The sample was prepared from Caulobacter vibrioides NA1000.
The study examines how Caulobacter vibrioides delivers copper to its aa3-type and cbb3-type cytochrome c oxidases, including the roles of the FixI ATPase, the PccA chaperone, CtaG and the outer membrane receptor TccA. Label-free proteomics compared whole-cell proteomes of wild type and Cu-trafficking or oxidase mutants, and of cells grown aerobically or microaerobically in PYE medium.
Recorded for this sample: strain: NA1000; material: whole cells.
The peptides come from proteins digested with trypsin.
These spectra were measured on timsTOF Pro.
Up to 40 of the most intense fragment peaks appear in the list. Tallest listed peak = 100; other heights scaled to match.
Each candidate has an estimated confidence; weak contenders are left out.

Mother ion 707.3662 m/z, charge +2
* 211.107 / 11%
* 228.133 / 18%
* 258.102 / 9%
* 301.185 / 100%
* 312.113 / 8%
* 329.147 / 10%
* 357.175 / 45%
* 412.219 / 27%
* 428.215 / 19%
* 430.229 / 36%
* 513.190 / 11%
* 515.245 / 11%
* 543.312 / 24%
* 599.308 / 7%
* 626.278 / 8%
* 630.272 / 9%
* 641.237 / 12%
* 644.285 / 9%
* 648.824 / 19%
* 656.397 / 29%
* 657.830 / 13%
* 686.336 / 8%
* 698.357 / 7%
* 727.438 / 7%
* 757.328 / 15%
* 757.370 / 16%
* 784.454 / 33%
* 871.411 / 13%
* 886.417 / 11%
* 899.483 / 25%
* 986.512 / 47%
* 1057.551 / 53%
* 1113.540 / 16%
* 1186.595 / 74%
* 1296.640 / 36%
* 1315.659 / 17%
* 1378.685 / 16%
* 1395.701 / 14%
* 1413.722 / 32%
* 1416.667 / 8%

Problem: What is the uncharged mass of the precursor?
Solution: Mass (neutral) 1412.718 Da, computed as (m/z − 1.00728) × 2.

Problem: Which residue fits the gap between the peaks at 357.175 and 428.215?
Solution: The residue mass of alanine (A) is 71.037, which matches the gap of 71.040.

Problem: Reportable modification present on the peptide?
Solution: No reportable modification.

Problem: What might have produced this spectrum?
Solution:
1. VQEASDGALLEPGK, almost certain

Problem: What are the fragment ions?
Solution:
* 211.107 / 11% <b2-NH3>
* 228.133 / 18% <b2>
* 258.102 / 9% <?>
* 301.185 / 100% <y3>
* 312.113 / 8% <?>
* 329.147 / 10% <int. QEA>
* 357.175 / 45% <b3>
* 412.219 / 27% <y4-H2O>
* 428.215 / 19% <b4>
* 430.229 / 36% <y4>
* 513.190 / 11% <?>
* 515.245 / 11% <b5>
* 543.312 / 24% <y5>
* 599.308 / 7% <?>
* 626.278 / 8% <?>
* 630.272 / 9% <b6>
* 641.237 / 12% <?>
* 644.285 / 9% <?>
* 648.824 / 19% <y13-H2O(2+)>
* 656.397 / 29% <y6>
* 657.830 / 13% <y13(2+)>
* 686.336 / 8% <?>
* 698.357 / 7% <precursor-H2O(2+)>
* 727.438 / 7% <y7>
* 757.328 / 15% <?>
* 757.370 / 16% <?>
* 784.454 / 33% <y8>
* 871.411 / 13% <b9>
* 886.417 / 11% <?>
* 899.483 / 25% <y9>
* 986.512 / 47% <y10>
* 1057.551 / 53% <y11>
* 1113.540 / 16% <b11>
* 1186.595 / 74% <y12>
* 1296.640 / 36% <y13-H2O>
* 1315.659 / 17% <?>
* 1378.685 / 16% <?>
* 1395.701 / 14% <?>
* 1413.722 / 32% <precursor>
* 1416.667 / 8% <?>

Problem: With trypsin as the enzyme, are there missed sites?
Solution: None were missed.

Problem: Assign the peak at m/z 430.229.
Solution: Ion: y4. m/z: 430.229. Corresponds to the last 4 residues (EPGK), charge 1+.

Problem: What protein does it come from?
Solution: Protein-glutamate methylesterase/protein-glutamine glutaminase 1 (cheB1, O87717), residues 210 to 223.

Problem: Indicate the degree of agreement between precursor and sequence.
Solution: Calc. m/z 707.3646, error +2.2 ppm.